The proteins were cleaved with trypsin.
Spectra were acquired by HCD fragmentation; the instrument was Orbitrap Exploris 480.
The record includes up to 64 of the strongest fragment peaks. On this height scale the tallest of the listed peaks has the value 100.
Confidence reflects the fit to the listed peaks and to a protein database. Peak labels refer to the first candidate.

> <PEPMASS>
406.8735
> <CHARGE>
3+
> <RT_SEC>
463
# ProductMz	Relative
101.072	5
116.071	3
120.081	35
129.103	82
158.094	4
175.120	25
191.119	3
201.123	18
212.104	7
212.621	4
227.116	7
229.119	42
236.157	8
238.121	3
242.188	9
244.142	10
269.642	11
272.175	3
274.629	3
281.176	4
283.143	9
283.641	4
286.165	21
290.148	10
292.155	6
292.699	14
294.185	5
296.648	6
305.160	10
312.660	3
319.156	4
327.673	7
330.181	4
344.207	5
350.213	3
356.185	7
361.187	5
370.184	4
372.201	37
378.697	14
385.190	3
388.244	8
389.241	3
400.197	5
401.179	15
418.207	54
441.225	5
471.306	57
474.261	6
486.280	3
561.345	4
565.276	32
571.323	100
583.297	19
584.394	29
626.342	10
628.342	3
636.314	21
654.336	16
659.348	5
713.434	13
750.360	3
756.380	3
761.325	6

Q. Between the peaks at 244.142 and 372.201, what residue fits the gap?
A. The two peaks differ by 128.059; this matches glutamine (Q), residue mass 128.059.

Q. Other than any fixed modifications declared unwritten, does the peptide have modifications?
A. Negative.

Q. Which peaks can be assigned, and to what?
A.
175.120  y1+
290.148  y2+
418.207  y3+
565.276  y4+
283.143  y4++
636.314  y5+
750.360  y6+
244.142  b2+
372.201  b3+
583.297  b5+
292.155  b5++
654.336  b6+
327.673  b6++
158.094  y1-NH3+
400.197  y3-H2O+
401.179  y3-NH3+
274.629  y4-NH3++
227.116  b2-NH3+
283.641  b5-NH3++
319.156  b6-NH3++
344.207  a3+
626.342  a6+
101.072  Q immonium
120.081  F immonium

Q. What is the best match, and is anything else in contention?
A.
1. SRQPNAFQDR [99%]

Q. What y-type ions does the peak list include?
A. y1, y2, y3, y4, y5 and y6.

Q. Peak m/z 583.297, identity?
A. m/z: 583.297 | Ion: b5+ | Description: the first 5 residues (SRQPN), charge 1+

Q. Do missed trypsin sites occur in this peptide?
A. 1 left uncut: after R2.